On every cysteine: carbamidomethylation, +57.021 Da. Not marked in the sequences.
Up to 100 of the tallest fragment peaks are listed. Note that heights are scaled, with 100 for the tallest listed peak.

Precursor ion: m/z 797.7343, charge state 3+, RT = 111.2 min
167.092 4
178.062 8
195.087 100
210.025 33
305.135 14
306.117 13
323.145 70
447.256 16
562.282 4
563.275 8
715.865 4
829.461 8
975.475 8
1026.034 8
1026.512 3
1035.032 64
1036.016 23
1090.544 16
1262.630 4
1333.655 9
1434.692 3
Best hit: GHQPISVTHTATSVDQAVDGAATK, probable, 85%; else GHQPISVTHTASSLDQAVDGAATK, outside chance, 5%
Mods: none
Elemental formula: C100H163N31O37
Calculated mass: 2390.1826 Da
Intensity explained: 80%
Stretches of unproven order: G1-H2, P4-H9, T12-V14, D15-V18, G20-K24
Annotation for the first candidate: 195.087 (b2) | 323.145 (b3) | 1035.032 (y21^2) | 447.256 (y5) | 1090.544 (y22-NH3^2) | 305.135 (b3-H2O) | 306.117 (b3-NH3) | 1333.655 (y14) | 1026.034 (y21-H2O^2) | 975.475 (y10) | 167.092 (a2) | 1262.630 (y13) | 562.282 (y6) | 1026.512 (y21-NH3^2) | 1434.692 (y15)

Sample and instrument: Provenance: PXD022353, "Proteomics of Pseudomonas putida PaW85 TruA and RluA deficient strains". The sample comes from Pseudomonas putida KT2440. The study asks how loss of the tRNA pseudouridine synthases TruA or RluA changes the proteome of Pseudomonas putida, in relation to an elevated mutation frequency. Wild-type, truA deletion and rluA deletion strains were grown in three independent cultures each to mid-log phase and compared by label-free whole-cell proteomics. Sample conditions: strain: PaW85 (KT2440 isogenic); material: whole cells; genotype: truA deletion; medium: M9 glucose + casamino acids; time: mid-log phase. The protein sample was treated with trypsin for digestion. The experiment used LTQ Orbitrap XL as its mass spectrometer.